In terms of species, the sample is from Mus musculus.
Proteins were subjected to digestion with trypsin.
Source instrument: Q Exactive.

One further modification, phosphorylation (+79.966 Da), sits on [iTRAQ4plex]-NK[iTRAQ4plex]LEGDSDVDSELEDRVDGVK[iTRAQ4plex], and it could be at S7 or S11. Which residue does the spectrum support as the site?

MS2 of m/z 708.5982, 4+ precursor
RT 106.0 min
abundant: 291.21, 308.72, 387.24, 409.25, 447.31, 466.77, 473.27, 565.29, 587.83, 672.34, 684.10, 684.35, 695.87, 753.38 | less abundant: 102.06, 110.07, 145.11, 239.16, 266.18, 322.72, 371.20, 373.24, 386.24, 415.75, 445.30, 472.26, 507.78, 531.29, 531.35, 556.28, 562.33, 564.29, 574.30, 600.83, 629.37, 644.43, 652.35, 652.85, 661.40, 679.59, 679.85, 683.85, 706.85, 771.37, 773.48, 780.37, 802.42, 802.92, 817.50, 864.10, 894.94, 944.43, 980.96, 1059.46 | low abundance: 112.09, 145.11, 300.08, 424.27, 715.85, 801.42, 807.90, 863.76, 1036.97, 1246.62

Localized to S7: [iTRAQ4plex]-NK[iTRAQ4plex]LEGDS[Phospho]DVDSELEDRVDGVK[iTRAQ4plex]. The ion evidence from y_11^2 at 695.87, y_12^2 at 753.38 and y_13^2 at 802.92 matches a modified S7 and not a modification on S11.

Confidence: 0.99
Assignments:
m/z 102.06: immonium E
m/z 112.09: immonium R-NH3
m/z 145.11: tag ion
m/z 266.18: b_2^2
m/z 291.21: y_1
m/z 322.72: b_3^2
m/z 371.20: internal-DRV
m/z 387.24: b_4^2
m/z 409.25: y_6^2
m/z 415.75: b_5^2
m/z 447.31: y_3
m/z 466.77: y_7^2
m/z 473.27: b_6^2
m/z 507.78: b_7-H3PO4^2
m/z 531.29: y_8^2
m/z 531.35: b_2
m/z 562.33: y_4
m/z 565.29: b_8-H3PO4^2
m/z 587.83: y_9^2
m/z 644.43: b_3
m/z 652.35: y_10^2
m/z 652.85: y_10^2+i
m/z 661.40: y_5
m/z 672.34: b_10-H3PO4^2
m/z 684.10: p-H3PO4^4
m/z 684.35: p-H3PO4^4+i
m/z 695.87: y_11^2
m/z 715.85: b_11-H3PO4^2
m/z 753.38: y_12^2
m/z 773.48: b_4
m/z 780.37: b_12-H3PO4^2
m/z 802.92: y_13^2
m/z 817.50: y_6
m/z 894.94: y_15-H3PO4^2
m/z 980.96: y_17-H3PO4^2